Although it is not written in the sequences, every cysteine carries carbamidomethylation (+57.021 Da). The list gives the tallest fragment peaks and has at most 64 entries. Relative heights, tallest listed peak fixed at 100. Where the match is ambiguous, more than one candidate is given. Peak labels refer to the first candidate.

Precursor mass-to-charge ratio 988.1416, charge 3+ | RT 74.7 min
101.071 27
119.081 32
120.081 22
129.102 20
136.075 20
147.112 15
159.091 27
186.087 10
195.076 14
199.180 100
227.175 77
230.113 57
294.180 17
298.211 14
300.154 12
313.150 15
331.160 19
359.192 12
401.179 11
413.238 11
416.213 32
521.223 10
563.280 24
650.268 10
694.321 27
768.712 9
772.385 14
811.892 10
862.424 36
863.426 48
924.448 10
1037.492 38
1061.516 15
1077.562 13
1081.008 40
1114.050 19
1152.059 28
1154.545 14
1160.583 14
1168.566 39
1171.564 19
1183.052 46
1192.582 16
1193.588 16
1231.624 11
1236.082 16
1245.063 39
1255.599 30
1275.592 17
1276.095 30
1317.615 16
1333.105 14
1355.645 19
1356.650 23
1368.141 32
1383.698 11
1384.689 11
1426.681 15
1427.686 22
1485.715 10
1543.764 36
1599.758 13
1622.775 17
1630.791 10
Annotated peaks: {"y1+ +K": 147.112, "y3+ +PD": 359.192, "y4+ +G": 416.213, "y5+ +F": 563.280, "y6+ +M": 694.321, "y10+": 1168.566, "y11+ +S": 1255.599, "y12+ +K": 1383.698, "y14+ +TD": 1599.758, "y16++ +TF": 924.448, "y18++ +PE": 1037.492, "y19++ +S": 1081.008, "y20++ +F": 1154.545, "y21++ +G": 1183.052, "y23++ +GQ": 1275.592, "y24++ +D": 1333.105, "b2+ +LL": 227.175, "b3+ +A": 298.211, "b4+ +D": 413.238, "y1-H2O+": 129.102, "a2+": 199.180, "int(GQ)": 186.087, "int(LAD)": 300.154, "int(DKS-H2O)": 313.150, "int(DKS)": 331.160, "Q immonium": 101.071, "F immonium": 120.081, "Y immonium": 136.075, "y23++ isotope": 1276.095}
Sequence: LLADGQGFSPETFTDKSPYTIMFGPDK 99%
Chemical formula: C135H200N30O43S
Precursor error: -2.6 ppm
Cleavages seen: 17 of 26
Protein match: Calnexin-like (LOC116292589, A0A6P8HHA9)
Location: 183-209
Order taken from the database: G5-Q6, P10-E11, T12-F13, T14-D15, P18-I21, P25-D26

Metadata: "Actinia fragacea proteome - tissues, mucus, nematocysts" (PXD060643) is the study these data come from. Organism: Actinia fragacea. The peptides result from digestion with trypsin. Acquired on Q Exactive HF.